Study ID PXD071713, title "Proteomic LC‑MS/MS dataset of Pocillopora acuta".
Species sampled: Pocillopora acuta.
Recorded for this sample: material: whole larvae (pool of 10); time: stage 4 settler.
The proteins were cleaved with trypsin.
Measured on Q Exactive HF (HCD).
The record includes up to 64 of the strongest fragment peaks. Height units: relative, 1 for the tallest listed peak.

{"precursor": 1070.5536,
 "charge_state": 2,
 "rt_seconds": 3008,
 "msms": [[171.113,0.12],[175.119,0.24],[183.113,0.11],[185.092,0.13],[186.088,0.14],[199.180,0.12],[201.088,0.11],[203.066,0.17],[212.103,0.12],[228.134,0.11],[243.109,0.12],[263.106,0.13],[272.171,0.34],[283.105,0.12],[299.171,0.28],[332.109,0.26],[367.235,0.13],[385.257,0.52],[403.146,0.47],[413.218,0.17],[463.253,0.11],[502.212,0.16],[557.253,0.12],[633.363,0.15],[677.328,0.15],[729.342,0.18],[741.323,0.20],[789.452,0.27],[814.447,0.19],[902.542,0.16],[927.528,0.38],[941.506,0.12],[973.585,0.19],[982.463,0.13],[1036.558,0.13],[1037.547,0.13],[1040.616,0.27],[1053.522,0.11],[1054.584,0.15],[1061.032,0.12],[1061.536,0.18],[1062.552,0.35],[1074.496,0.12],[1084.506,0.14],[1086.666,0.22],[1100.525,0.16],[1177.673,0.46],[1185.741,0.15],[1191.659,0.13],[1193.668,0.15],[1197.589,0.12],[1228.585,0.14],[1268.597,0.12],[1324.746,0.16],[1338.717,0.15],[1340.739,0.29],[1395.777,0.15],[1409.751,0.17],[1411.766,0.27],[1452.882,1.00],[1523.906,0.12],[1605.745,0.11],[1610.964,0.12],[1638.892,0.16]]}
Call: SDEAVNLAFH[+15.9949]ILNTVDIPR - 0.65
Measured neutral mass: 2139.093 Da
Fragment matches: 175.119 (y1+); 203.066 (b2+); 272.171 (y2+); 299.171 (internal NLA); 332.109 (b3+); 385.257 (y3+); 403.146 (b4+); 502.212 (b5+); 729.342 (b7+); 814.447 (y7+); 927.528 (y8+); 1040.616 (y9+); 1061.536 (p-H2O++); 1193.668 (y10+); 1340.739 (y11+); 1411.766 (y12+); 1638.892 (y14+)